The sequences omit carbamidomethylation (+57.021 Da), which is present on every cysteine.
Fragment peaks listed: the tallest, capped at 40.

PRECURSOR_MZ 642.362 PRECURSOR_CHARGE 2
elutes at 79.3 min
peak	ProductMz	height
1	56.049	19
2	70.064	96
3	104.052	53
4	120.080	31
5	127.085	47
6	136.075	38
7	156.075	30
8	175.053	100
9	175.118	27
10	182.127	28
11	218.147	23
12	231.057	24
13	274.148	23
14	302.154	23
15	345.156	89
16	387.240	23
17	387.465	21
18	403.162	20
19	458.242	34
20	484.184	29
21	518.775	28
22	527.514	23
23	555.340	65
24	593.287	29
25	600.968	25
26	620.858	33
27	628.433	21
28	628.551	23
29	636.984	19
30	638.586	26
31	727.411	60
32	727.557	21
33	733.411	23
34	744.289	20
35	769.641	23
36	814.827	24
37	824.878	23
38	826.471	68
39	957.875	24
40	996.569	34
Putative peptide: [+43.0058]-MIGLVVVSHSAK - 0.90
Modifications: carbamylation on the N-terminus | Share of listed intensity explained: 38% | Bond coverage: 6 of 11 | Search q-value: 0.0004 | Protein match: phosphoenolpyruvate--glycerone phosphotransferase (pts, I3R501) | Protein positions: 1-12 | Species: Haloferax mediterranei | Precursor neutral mass: 1282.709 Da | Residues whose order the peaks leave open: V6-S10, A11-K12
Peak assignments: 104.052 is imm M, 175.053 is b1, 218.147 is y2, 345.156 is b3, 458.242 is b4, 555.340 is y11++, 727.411 is y7, 826.471 is y8, 996.569 is y10

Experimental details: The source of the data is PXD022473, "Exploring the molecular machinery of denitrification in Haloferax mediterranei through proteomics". Sample origin: Haloferax mediterranei ATCC 33500. Sample conditions: strain: R-4 (ATCC 33500); material: membrane fraction (detergent micelles); genotype: wild type; treatment: anaerobic with 50 mM nitrate (denitrifying); time: 6 days anaerobic incubation; medium: 20% salt water with 0.5% yeast extract; extract: Triton X-100 solubilised membrane proteins; method: reversed-phase peptide LC, positive ESI QTOF, Auto MS/MS. Cleaved with trypsin. Fragmentation technique: CID.